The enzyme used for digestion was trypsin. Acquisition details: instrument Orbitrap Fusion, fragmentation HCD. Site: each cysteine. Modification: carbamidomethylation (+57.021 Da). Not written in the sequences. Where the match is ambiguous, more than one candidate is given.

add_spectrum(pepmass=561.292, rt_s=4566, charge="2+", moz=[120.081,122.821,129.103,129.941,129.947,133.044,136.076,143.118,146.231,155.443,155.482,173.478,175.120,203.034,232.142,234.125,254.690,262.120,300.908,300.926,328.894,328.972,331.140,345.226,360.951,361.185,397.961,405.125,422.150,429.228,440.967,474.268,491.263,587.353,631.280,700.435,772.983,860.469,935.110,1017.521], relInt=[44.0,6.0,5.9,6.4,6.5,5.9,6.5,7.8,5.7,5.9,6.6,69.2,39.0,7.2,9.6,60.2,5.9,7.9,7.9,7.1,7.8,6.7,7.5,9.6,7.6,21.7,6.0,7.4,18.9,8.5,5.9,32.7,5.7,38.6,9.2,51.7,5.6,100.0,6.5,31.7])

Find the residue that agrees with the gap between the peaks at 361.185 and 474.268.
That is a gap of 113.083, so it matches leucine or isoleucine (L/I) (residue mass 113.084).

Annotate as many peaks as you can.
ion	m/z
y_1 +R	175.120
y_3 +AD	361.185
y_4 +L	474.268
y_5 +L	587.353
y_6 +L	700.435
y_7 +C	860.469
b_2 +NF	262.120
b_3 +C	422.150
b_3-NH3	405.125
a_2	234.125
imm. F	120.081
imm. C(cam)	133.044

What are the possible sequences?
- NFCLLLADR | 0.99

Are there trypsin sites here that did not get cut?
No site was missed.

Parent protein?
ATP synthase subunit delta (atpH, Q72E01), residues 79 to 87.

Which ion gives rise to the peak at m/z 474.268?
Peak at m/z 474.268, assigned y_4: the last 4 residues (LADR), charge 1+.

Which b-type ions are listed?
b2 and b3.